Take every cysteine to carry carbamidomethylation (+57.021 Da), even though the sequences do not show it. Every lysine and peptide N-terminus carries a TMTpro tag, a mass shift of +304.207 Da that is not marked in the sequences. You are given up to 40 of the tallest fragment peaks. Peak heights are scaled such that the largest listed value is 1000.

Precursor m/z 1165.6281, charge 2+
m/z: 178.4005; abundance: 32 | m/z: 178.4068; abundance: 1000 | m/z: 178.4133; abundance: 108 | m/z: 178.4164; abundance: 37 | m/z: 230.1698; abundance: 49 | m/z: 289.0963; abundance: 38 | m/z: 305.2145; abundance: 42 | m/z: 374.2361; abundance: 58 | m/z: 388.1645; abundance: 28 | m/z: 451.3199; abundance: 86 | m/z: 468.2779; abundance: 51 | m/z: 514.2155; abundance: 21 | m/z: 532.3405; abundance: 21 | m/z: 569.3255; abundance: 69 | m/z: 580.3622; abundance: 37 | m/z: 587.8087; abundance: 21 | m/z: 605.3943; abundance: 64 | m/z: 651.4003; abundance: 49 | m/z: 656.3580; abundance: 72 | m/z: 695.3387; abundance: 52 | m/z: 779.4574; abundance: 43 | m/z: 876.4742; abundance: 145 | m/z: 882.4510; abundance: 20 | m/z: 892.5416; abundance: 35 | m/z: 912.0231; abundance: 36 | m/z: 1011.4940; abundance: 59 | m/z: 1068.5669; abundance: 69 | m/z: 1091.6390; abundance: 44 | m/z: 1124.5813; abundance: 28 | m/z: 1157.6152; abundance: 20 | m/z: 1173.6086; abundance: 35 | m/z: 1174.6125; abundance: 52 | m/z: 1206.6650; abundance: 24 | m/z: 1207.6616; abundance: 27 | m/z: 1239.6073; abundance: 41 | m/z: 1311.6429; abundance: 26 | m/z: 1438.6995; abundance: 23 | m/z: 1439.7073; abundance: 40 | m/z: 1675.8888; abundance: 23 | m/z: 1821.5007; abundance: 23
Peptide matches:
1. YTSPEEIDAQLQAEK (high, 99%)
Modifications: only the fixed ones | Calculated monoisotopic mass: 2329.2299 Da | Mass error: +5.1 ppm | Bonds covered: 12 of 14 | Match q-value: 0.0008 | Source protein: 28 kDa heat- and acid-stable phosphoprotein (PDAP1, Q13442) | Location: 17-31 | Taxon: Homo sapiens | Measured neutral mass: 2329.242 Da | Cleavage: one end was not made by the enzyme
Peak assignments:
305.2145,cleaved tag
451.3199,y1
468.2779,b1
569.3255,b2
580.3622,y2
651.4003,y3
656.3580,b3
779.4574,y4
882.4510,b5
892.5416,y5
1011.4940,b6
1091.6390,y7
1124.5813,b7
1206.6650,y8
1207.6616,y8 iso1
1239.6073,b8
1438.6995,b10

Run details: The analysed material came from Homo sapiens. Sample conditions: strain: HCT116; material: cell lysate; extract: soluble fraction after 48-58 °C heat gradient; multiplexed treatments: water control, O-acetyl-ADP-ribose, ADP-ribose, nicotinamide, NAD, AMP (1 mM each). Digestion enzyme: trypsin. The fragmentation method was HCD, and the measurements were made on Orbitrap Fusion Lumos.